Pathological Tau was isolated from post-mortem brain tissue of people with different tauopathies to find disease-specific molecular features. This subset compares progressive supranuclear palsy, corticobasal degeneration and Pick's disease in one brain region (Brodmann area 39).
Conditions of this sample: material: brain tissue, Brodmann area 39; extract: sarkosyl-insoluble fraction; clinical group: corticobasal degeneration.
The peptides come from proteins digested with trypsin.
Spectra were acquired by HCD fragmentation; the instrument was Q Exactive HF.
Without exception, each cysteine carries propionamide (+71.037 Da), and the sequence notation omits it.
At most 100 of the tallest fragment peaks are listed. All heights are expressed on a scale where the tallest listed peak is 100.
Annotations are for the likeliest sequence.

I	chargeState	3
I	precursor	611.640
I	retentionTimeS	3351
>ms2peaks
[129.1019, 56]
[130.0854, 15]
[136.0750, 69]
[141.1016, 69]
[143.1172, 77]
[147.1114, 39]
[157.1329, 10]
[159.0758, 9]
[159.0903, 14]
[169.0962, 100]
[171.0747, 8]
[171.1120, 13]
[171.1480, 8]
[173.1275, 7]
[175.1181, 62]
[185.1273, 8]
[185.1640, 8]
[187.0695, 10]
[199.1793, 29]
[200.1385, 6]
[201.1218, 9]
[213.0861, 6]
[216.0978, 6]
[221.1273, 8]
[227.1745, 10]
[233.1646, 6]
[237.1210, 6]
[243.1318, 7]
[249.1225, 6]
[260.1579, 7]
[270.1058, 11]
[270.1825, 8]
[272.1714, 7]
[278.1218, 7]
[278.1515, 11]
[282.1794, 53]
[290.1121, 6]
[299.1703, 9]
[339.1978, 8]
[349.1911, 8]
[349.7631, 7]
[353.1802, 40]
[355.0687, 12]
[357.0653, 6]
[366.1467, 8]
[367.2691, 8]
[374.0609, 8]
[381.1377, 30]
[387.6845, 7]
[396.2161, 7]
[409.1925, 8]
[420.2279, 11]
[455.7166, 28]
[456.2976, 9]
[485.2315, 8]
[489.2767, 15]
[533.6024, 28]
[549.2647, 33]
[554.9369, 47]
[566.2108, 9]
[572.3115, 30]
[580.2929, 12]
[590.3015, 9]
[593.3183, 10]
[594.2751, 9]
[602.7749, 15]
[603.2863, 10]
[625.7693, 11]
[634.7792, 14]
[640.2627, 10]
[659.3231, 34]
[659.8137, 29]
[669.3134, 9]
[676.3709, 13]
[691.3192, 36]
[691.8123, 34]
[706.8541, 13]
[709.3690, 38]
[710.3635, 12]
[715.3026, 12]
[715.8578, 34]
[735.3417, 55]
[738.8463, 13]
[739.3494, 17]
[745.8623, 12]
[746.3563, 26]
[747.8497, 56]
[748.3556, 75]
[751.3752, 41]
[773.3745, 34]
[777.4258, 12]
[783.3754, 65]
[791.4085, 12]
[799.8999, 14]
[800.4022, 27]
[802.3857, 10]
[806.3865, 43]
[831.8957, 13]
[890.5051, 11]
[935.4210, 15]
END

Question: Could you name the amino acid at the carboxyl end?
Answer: Residue: arginine (R).

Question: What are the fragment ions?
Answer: 143.1172 a2+ | 748.3556 y12++ isotope | 783.3754 y13++ | 175.1181 y1+ | 747.8497 y12++ | 282.1794 int(IPA) | 554.9369 y14+++ | 751.3752 y13-CH4SO++ | 709.3690 y6-CH4SO+ | 691.3192 y11++ | 773.3745 y6+ | 715.8578 y12-CH4SO++ | 572.3115 y5-CH4SO+ | 455.7166 y7++ | 800.4022 y14-CH4SO++ isotope | 739.3494 y12-NH3++ | 602.7749 y10-CH4SO++ | 489.2767 y4+ | 799.8999 y14-CH4SO++ | 634.7792 y10++ | 831.8957 y14++ | 738.8463 y12-H2O++ | 171.1120 b2+ | 625.7693 y10-H2O++ | 590.3015 b11-H2O++ | 339.1978 b4+

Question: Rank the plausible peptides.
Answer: GIPALIENDHHM[Oxidation]NSIR (99%)